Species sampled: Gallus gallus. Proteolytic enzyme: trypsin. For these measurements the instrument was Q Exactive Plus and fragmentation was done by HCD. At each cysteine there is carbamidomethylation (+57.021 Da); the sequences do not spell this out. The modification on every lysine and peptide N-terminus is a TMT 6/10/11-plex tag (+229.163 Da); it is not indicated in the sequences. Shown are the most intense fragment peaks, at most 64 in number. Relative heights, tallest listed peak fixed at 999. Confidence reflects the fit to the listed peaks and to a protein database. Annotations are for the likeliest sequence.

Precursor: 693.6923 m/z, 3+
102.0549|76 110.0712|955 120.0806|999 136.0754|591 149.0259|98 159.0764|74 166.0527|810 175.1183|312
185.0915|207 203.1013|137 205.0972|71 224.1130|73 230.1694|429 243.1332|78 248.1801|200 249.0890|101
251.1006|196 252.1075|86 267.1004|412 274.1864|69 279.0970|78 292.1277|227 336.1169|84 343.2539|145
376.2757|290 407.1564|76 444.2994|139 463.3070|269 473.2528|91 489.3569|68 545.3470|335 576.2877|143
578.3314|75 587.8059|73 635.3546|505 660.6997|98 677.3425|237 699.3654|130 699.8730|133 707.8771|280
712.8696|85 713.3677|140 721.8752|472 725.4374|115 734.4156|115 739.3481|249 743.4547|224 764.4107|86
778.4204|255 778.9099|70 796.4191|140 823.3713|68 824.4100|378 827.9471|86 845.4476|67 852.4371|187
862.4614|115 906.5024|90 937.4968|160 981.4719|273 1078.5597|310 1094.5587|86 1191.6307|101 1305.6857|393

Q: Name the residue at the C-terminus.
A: Methionine (M).

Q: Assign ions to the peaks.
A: y1 166.0527 | y2 267.1004 | b1 343.2539 | b2 444.2994 | b3 545.3470 | b5 743.4547 | b6 906.5024 | b8 1078.5597 | b9 1191.6307 | b10 1305.6857 | b11²⁺ 721.8752 | b12²⁺ 778.4204 | b13²⁺ 827.9471 | y1-CH4SO 102.0549 | y2-CH4SO 203.1013 | y2-H2O 249.0890 | y4-H2O 407.1564 | b5-H2O 725.4374 | b11-H2O²⁺ 712.8696 | b11-NH3²⁺ 713.3677 | b14-H2O²⁺ 862.4614 | SA internal 159.0764 | NH-CO internal 224.1130 | NH internal 252.1075 | YGD internal 336.1169 | immonium H 110.0712 | immonium Y 136.0754 | whole tag 230.1694

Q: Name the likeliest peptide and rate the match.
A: LTTPTYGDLNHLVSATM[Oxidation] [99%]

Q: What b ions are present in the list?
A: b1, b2, b3, b5, b6, b8, b9, b10, b11, b12 and b13.